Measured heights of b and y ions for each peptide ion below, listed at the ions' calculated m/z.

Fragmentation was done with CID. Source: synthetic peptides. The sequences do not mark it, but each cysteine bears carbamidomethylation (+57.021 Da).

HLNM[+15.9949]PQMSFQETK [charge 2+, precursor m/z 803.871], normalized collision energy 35
248.160	9	y2
251.150	30	b2
365.193	12	b3
369.174	3	b6^2
370.185	3	y6^2
377.203	5	y3
434.694	1	b7^2
478.210	3	b8^2
505.262	8	y4
512.229	26	b4
548.261	4	y9^2
551.744	1	b9^2
615.773	4	b10^2
621.778	4	y10^2
652.330	18	y5
678.800	3	y11^2
680.295	14	b11^2
730.818	8	b12^2
735.342	20	y12^2
737.340	13	b6
739.362	50	y6
868.380	20	b7
870.403	16	y7
955.412	16	b8
998.461	4	y8
1095.514	97	y9
1102.481	22	b9
1230.539	16	b10
1242.549	36	y10
1356.592	100	y11
1359.582	32	b11
1460.630	11	b12
1469.676	8	y12

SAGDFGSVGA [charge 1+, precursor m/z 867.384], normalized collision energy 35
331.125	2	b4
390.198	2	y5
478.193	3	b5
535.215	4	b6
537.267	6	y6
622.247	14	b7
652.294	2	y7
709.315	9	y8
721.315	100	b8
778.337	14	b9

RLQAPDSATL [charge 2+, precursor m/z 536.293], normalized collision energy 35
233.150	15	y2
398.251	8	b3
420.222	8	b8^2
469.288	15	b4
470.746	100	b9^2
603.298	28	y6
674.336	8	y7
681.368	3	b6
768.400	3	b7
839.437	33	b8
940.485	10	b9

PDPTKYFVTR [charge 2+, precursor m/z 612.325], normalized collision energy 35
213.087	2	b2
375.235	2	y3
407.235	3	y6^2
411.187	2	b4
457.758	2	y7^2
506.285	100	y8^2
522.303	7	y4
525.269	1	b9^2
539.282	3	b5
563.798	9	y9^2
685.367	15	y5
702.346	2	b6
813.462	5	y6
914.509	3	y7
1011.562	9	y8
1049.530	1	b9

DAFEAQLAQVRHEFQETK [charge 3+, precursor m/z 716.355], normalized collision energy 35
248.160	4	y2
334.140	4	b3
463.182	4	b4
534.219	5	b5
537.770	9	y8^2
587.304	7	y9^2
615.317	2	b11^2
651.333	19	y10^2
652.330	12	y5
662.278	5	b6
683.847	4	b12^2
686.852	37	y11^2
743.394	28	y12^2
748.368	2	b13^2
775.362	7	b7
781.373	2	y6
807.423	47	y13^2
821.902	2	b14^2
842.942	100	y14^2
846.399	6	b8
885.932	3	b15^2
907.463	88	y15^2
918.432	4	y7
950.453	30	b16^2
974.458	2	b9
980.997	40	y16^2
1000.977	3	b17^2
1016.516	2	y17^2
1073.526	2	b10
1074.533	2	y8
1229.627	2	b11

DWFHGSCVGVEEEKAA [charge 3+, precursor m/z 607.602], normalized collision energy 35
274.140	1	y5^2
289.187	3	y3
302.114	1	b2
338.661	2	y6^2
388.195	5	y7^2
416.706	3	y8^2
418.230	6	y4
445.666	3	b7^2
449.182	3	b3
466.240	3	y9^2
495.200	15	b8^2
523.711	15	b9^2
546.255	3	y10^2
547.272	17	y5
573.245	26	b10^2
586.241	13	b4
589.772	15	y11^2
637.767	21	b11^2
643.262	2	b5
676.315	32	y6
686.812	3	y13^2
702.288	13	b12^2
730.294	3	b6
760.346	7	y14^2
766.809	16	b13^2
775.383	7	y7
830.857	56	b14^2
832.405	34	y8
853.386	1	y15^2
866.375	100	b15^2
890.325	3	b7
931.473	1	y9
989.393	6	b8
1046.415	8	b9
1145.483	4	b10

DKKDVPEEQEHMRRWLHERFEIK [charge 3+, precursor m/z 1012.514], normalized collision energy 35
372.224	2	b3
471.232	2	b8^2
487.251	6	b4
586.320	6	b5
692.409	11	y5
707.391	2	y10^2
785.442	2	y11^2
811.883	4	b13^2
812.415	4	b7
850.962	100	y12^2
889.934	6	b14^2
919.491	28	y13^2
941.457	6	b8
958.510	9	y7
982.973	2	b15^2
984.013	4	y14^2
1039.516	11	b16^2
1048.042	17	y15^2
1112.563	13	y16^2
1172.566	15	b18^2
1177.085	2	y17^2
1198.559	6	b10
1225.611	43	y18^2
1257.674	9	y9
1275.145	72	y19^2
1324.151	17	b20^2
1332.659	19	y20^2
1388.672	4	b21^2
1396.706	4	y21^2

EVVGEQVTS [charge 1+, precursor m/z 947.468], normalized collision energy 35
328.187	2	b3
385.208	2	b4
434.225	7	y4
514.251	8	b5
563.267	2	y5
620.289	6	y6
642.309	29	b6
719.357	33	y7
741.378	100	b7
842.425	60	b8

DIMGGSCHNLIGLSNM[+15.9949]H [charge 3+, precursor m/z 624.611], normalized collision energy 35
229.118	7	b2
303.112	3	y2
309.139	2	y5^2
337.650	5	y6^2
360.159	4	b3
394.192	9	y7^2
417.180	10	b4
429.665	3	b8^2
450.734	2	y8^2
474.202	3	b5
486.687	8	b9^2
504.187	25	y4
507.755	4	y9^2
543.229	46	b10^2
561.234	9	b6
576.285	7	y10^2
599.771	53	b11^2
617.271	4	y5
628.282	2	b12^2
656.300	8	y11^2
674.293	89	y6
684.824	32	b13^2
699.816	4	y12^2
721.264	8	b7
728.340	30	b14^2
756.838	41	y14^2
785.361	5	b15^2
787.377	18	y7
822.358	100	y15^2
858.323	11	b8
878.900	2	y16^2
900.461	1	y8
972.366	2	b9
1085.450	14	b10
1198.534	3	b11
1255.556	1	b12

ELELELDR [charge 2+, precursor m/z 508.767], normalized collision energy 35
175.119	8	y1
243.134	24	b2
290.146	46	y2
372.177	10	b3
387.703	10	y6^2
403.230	100	y3
444.245	3	y7^2
485.261	6	b4
532.273	100	y4
614.303	4	b5
645.357	42	y5
727.387	4	b6
774.399	28	y6
842.414	2	b7
887.483	2	y7

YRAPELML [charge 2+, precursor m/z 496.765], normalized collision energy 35
263.142	10	y2
320.172	2	b2
365.698	4	b6^2
376.226	3	y3
391.209	2	b3
431.218	100	b7^2
488.262	7	b4
602.322	2	y5
617.304	4	b5
673.359	3	y6
730.388	24	b6
861.429	27	b7